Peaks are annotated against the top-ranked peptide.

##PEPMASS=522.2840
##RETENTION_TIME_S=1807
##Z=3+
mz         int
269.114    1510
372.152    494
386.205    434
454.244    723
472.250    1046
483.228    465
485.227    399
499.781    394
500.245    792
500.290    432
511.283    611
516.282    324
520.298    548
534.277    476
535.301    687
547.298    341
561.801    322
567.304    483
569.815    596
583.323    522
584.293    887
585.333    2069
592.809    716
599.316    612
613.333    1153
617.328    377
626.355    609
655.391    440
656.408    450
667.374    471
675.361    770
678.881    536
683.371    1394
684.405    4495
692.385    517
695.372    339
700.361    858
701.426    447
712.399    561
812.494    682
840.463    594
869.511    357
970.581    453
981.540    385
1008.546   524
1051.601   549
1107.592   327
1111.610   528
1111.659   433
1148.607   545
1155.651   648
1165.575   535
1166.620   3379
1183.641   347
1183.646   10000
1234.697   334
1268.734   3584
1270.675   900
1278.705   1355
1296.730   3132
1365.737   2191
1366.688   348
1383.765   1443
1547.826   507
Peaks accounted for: 269.114 -> y2, 547.298 -> y10^2, 472.250 -> b5, 585.333 -> b6, 684.405 -> b7, 812.494 -> b8, 869.511 -> b9, 499.781 -> b10^2, 535.301 -> b11^2, 1183.641 -> b12, 1296.730 -> b13, 1383.765 -> b14, 692.385 -> b14^2, 454.244 -> b5-H2O, 667.374 -> b7-NH3, 981.540 -> b10-NH3, 1051.601 -> b11-H2O, 1166.620 -> b12-NH3, 583.323 -> b12-H2O^2, 1278.705 -> b13-H2O, 1365.737 -> b14-H2O, 683.371 -> b14-H2O^2, 656.408 -> a7, 1155.651 -> a12, 1268.734 -> a13, 516.282 -> parent-H2O^3, 372.152 -> internal GEAN, 386.205 -> internal KGEA
Top candidate: GSAKQLVKGEANISY
Confidence in the match: high
Elemental formula: C68H113N19O23; Theoretical neutral mass: 1563.8257 Da; Error: +2.9 ppm; Backbone bonds with an ion: 10 of 14; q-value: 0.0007; Stretches of unproven order: G1-Q5

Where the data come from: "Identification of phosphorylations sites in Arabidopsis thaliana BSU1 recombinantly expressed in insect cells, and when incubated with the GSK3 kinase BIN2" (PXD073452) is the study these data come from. Source species: Arabidopsis thaliana. Proteolysis was carried out with chymotrypsin.